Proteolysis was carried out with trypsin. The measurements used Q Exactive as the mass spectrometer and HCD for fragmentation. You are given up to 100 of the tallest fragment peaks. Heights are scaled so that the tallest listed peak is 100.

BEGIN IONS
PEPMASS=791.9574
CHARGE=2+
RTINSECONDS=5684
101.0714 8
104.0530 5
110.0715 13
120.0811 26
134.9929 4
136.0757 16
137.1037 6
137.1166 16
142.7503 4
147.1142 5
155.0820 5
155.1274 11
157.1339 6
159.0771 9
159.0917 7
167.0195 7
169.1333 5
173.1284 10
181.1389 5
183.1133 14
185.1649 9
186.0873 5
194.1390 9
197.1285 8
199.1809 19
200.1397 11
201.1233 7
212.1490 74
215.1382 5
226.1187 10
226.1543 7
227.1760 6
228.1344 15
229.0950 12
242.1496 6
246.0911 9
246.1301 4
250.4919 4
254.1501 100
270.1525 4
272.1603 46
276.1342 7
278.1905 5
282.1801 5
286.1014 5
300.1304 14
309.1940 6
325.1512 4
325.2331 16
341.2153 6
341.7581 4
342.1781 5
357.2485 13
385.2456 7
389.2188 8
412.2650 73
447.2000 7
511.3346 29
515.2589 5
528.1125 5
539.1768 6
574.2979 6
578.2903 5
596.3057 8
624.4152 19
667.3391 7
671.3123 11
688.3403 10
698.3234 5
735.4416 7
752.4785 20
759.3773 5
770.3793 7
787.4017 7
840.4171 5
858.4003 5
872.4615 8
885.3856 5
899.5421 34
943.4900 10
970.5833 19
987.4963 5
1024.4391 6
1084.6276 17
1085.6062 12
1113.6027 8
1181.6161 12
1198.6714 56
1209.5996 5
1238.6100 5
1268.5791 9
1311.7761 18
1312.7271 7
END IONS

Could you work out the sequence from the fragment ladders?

The neutral mass of the precursor (m/z 791.9574, 2+) is 1581.900 Da.

y ions: C-terminus first, starting mass water plus a proton (19.018):
y1 155.1274: +136.1096 = K(+8.01)
y2 212.1490: +57.0216 = G
y3 325.2331: +113.0841 = L/I
y4 412.2650: +87.0319 = S
y5 511.3346: +99.0696 = V
y6 624.4152: +113.0806 = L/I
y7 752.4785: +128.0633 = Q
y8 899.5421: +147.0636 = F
y9 970.5833: +71.0412 = A
y10 1084.6276: +114.0443 = N
y11 1198.6714: +114.0438 = N
From the final y ion to the whole peptide (MH+): 384.24 = a stretch that the mass alone does not identify

Start at 1.007 (a proton) and follow the b series from the N-terminus:
b2 159.0771: +158.0698 = tentatively A + S, or G + T, order unknown
b3 272.1603: +113.0832 = L/I
b4 385.2456: +113.0853 = L/I

Partial sequence: <gap 158.0698>LLNNAFQLVSLGK(+8.01). Any L could be I.

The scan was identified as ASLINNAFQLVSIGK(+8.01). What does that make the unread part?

The gap of 158.0698 is AS, calculated 158.069.
Its calculated mass is 1581.897 Da, and the precursor gives 1581.900.

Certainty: 99%
Assigned peaks:
imm Q: 101.0714
imm F: 120.0811
y1-H2O: 137.1166
y1: 155.1274
b2: 159.0771
internal SL-CO: 173.1284
internal SL-H2O: 183.1133
internal NA: 186.0873
y2-H2O: 194.1390
internal LI-CO: 199.1809
internal IN-CO: 200.1397
internal SL: 201.1233
y2: 212.1490
internal LI: 227.1760
internal IN: 228.1344
internal NN: 229.0950
internal QL: 242.1496
b3-H2O: 254.1501
b3: 272.1603
internal FQ: 276.1342
internal NNA: 300.1304
y3: 325.2331
internal INN: 342.1781
a4: 357.2485
b4: 385.2456
internal FQL: 389.2188
y4: 412.2650
internal NNAF: 447.2000
y5: 511.3346
b6-NH3: 596.3057
y6: 624.4152
b7-NH3: 667.3391
y7: 752.4785
y8: 899.5421
y9: 970.5833
y10: 1084.6276
y11: 1198.6714